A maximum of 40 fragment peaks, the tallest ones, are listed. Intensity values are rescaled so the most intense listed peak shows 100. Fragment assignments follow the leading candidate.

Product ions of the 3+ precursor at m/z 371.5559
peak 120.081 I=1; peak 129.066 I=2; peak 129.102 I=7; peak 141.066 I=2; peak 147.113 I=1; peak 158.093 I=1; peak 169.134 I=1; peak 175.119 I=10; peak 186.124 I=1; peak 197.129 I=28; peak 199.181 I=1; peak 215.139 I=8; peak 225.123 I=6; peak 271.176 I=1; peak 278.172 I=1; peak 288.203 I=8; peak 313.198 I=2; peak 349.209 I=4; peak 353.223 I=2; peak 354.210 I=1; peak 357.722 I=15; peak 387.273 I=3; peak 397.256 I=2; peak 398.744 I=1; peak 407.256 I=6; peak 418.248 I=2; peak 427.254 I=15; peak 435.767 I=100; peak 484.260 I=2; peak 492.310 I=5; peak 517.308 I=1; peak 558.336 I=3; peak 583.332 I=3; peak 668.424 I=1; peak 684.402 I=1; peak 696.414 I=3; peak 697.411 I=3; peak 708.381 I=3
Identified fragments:
mz,ion
158.093,y1-NH3
175.119,y1
215.139,a2
225.123,b2-H2O
271.176,y2-NH3
288.203,y2
313.198,int(GVR)
349.209,y6-NH3++
357.722,y6++
387.273,y3
398.744,y7-NH3++
407.256,y7++
427.254,y8-NH3++
435.767,y8++
492.310,y9++
558.336,y5
697.411,y6-NH3
708.381,b7-H2O
Proposed sequence: ELGVRGNVLR (99%)
Monoisotopic mass: 1111.6462 Da
Precursor mass error: -0.3 ppm
Backbone bonds with an ion: 8 of 9
Residues whose order the peaks leave open: G6-N7

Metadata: The fragmentation method was HCD. Source: synthetic peptides.